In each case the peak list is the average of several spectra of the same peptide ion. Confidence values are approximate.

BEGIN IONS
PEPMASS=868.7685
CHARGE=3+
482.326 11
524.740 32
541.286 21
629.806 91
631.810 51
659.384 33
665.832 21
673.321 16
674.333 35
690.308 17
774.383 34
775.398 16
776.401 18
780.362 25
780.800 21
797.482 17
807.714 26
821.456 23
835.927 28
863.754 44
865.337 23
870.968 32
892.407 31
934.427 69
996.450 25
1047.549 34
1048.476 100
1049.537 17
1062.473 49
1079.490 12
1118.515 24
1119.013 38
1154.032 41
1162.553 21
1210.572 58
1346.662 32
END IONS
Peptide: AIIALMAHPEPDSPLNC[Carbamidomethyl]DSGNLLR
Match confidence: 0.99
Other possibilities: n/a
Molecular formula: C111H182N32O36S2 | Calculated monoisotopic mass: 2603.2836 Da | Bond coverage: 12 of 23
Peak assignments: [(1048.476, "y9"), (629.806, "y11^2+"), (934.427, "y8"), (1210.572, "y22^2+"), (1154.032, "y21^2+"), (1119.013, "y20^2+ isotope"), (1047.549, "b10"), (659.384, "y6"), (524.740, "y9^2+"), (1346.662, "b13"), (892.407, "y16^2+"), (835.927, "b16^2+"), (996.450, "y18^2+"), (1118.515, "y20^2+"), (821.456, "b8"), (673.321, "y12^2+"), (482.326, "b5")]

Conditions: The sample derives from Zea mays. Fragmentation mode: CID.